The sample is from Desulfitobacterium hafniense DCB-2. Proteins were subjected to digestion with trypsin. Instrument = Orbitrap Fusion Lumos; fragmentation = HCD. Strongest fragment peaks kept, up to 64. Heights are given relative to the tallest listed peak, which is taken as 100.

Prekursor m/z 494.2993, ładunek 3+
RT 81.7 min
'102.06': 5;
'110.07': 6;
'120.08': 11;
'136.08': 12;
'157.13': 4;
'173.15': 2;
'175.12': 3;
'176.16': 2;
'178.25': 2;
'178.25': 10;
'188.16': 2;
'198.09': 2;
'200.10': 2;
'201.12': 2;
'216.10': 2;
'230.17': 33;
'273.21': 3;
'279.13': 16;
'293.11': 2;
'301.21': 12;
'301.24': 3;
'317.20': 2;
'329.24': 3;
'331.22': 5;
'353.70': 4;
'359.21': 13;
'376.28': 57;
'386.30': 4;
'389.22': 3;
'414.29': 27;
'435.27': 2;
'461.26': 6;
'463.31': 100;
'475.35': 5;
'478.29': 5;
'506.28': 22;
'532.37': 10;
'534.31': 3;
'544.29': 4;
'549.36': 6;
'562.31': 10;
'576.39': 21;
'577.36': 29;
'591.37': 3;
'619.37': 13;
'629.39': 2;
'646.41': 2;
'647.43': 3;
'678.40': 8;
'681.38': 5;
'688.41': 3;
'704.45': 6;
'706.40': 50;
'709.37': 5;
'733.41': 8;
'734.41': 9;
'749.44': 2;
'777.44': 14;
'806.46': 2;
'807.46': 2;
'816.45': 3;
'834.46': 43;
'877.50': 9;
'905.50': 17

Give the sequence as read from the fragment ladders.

The precursor at m/z 494.2993 with charge 3+ has a neutral mass of 1479.876 Da.

Take water plus a proton (19.018) as the start and read the y series from the C-terminus:
y1 376.28: +357.26 = K(+229.16)
y2 463.31: +87.03 = S
y3 576.39: +113.08 = L/I
y4 647.43: +71.04 = A
y5 704.45: +57.02 = G
From the final y ion to the whole peptide (MH+): 776.43 = a gap, left open

Start at 1.007 (a proton) and follow the b series from the N-terminus:
b1 301.21: +300.20 = A with the terminal +229.16
b2 414.29: +113.08 = L/I
b3 577.36: +163.07 = Y
b4 706.40: +129.04 = E
b5 777.44: +71.04 = A
b6 834.46: +57.02 = G
b7 905.50: +71.04 = A
Subtract the last b ion from the whole peptide (MH+, less water): 557.37 = a gap, left open

The matching peptide is [TMT6plex]-ALYEAGAISK[TMT6plex]; 1479.870 Da is its calculated mass. The mass differences alone cannot distinguish L from I.

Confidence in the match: 99%
Fragment ions:
immonium E 102.06
immonium Y 136.08
int AGA 200.10
int IS 201.12
tag ion 230.17
a1 273.21
int YE 293.11
b1 301.21
y1 376.28
a2 386.30
b2 414.29
y2 463.31
a3 549.36
y3 576.39
b3 577.36
y4 647.43
a4 678.40
y5 704.45
b4 706.40
a5 749.44
b5 777.44
a6 806.46
b6-H2O 816.45
b6 834.46
a7 877.50
b7 905.50